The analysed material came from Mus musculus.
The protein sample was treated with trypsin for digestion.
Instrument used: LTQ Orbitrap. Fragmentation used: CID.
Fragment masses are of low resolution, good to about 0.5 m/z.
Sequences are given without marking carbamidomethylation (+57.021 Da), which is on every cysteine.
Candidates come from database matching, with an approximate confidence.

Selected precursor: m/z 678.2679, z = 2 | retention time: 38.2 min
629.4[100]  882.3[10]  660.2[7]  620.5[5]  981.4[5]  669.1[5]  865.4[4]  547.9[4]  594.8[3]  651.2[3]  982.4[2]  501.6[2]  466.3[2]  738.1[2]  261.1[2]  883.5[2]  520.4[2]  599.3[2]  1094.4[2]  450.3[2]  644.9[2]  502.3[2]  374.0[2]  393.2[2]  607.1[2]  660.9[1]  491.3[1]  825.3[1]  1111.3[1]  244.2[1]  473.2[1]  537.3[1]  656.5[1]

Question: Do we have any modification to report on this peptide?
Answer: Yes. To report: phosphorylation on S1.

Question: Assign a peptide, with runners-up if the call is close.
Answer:
1. S[Phospho]WHEESPFEK (99%)

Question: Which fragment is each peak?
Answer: 393.2 is b3-H3PO4 | 501.6 is y8^2 | 520.4 is y4 | 594.8 is y9^2 | 629.4 is prec-H3PO4^2 | 651.2 is b5-H3PO4 | 865.4 is y7